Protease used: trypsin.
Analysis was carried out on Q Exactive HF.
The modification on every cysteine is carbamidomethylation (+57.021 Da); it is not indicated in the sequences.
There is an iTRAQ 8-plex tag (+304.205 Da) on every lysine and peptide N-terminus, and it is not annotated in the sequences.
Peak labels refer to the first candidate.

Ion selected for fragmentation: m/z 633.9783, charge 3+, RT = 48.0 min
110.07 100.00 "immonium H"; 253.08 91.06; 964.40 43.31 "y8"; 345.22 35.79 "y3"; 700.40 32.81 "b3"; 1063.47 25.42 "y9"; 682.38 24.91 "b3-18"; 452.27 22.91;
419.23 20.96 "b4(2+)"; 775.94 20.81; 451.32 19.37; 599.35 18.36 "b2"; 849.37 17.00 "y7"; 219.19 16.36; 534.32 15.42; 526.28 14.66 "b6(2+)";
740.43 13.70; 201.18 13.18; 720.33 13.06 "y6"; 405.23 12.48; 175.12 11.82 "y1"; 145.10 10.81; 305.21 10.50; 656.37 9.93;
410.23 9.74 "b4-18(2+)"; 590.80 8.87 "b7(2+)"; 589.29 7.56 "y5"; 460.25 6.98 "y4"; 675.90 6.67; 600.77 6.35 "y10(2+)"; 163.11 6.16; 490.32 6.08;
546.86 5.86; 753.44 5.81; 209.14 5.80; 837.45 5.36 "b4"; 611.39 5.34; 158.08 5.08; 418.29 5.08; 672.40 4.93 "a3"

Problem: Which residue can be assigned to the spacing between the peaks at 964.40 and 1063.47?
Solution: Gap: 99.07 | Match: valine (V) | Residue mass: 99.07

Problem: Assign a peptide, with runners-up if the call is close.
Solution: FFTHVDEMEDLGR
Probability: 99%

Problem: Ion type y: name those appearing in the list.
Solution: y1, y3, y4, y5, y6, y7, y8, y9 and y10.

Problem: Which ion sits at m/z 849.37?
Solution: m/z 849.37 is due to y7, that is, the last 7 residues (EMEDLGR), charge 1+.